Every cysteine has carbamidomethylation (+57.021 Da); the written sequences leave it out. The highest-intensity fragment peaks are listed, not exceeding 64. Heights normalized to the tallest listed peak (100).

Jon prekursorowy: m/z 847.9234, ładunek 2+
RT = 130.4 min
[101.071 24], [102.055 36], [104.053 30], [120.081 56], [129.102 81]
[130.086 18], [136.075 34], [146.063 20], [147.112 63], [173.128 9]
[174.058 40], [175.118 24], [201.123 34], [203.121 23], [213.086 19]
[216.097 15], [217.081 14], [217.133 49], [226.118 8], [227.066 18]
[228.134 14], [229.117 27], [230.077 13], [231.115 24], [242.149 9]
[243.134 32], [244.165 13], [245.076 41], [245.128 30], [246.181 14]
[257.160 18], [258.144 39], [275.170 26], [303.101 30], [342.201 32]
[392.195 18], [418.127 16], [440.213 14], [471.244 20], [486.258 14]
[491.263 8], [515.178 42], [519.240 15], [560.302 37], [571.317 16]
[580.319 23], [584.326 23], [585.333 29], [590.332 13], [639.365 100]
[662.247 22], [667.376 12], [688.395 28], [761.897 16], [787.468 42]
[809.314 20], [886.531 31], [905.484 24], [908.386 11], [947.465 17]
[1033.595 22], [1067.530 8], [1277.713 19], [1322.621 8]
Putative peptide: [Acetyl]-MEDPFFVVKGEVQK (confidence 0.99)
Theoretical neutral mass: 1693.8385 Da
Backbone bonds with an ion: 11 of 13
Species: Homo sapiens
Neutral mass: 1693.832 Da
Peak annotations:
101.071	imm(Q)
102.055	imm(E)
104.053	imm(M)
120.081	imm(F)
129.102	y1-H2O
130.086	y1-NH3
146.063	a1
147.112	y1
174.058	b1
201.123	int EV-CO
213.086	int DP
217.081	int ED-CO
217.133	int PF-CO
227.066	int ED-H2O
228.134	int VQ
229.117	int EV
245.076	int ED
245.128	int PF
257.160	y2-H2O
258.144	y2-NH3
275.170	y2
303.101	b2
392.195	int PFF
418.127	b3
486.258	y4-NH3
491.263	int PFFV
515.178	b4
560.302	y5
590.332	int PFFVV
639.365	y11 2+
662.247	b5
688.395	y6
787.468	y7
809.314	b6
886.531	y8
908.386	b7
1033.595	y9
1277.713	y11

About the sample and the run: The sample material stems from Homo sapiens. Experimental condition: method: strong cation exchange fractionation; extract: strong cation exchange peptide fraction; fraction: SCX fraction 3. MS2 fragmentation method: HCD.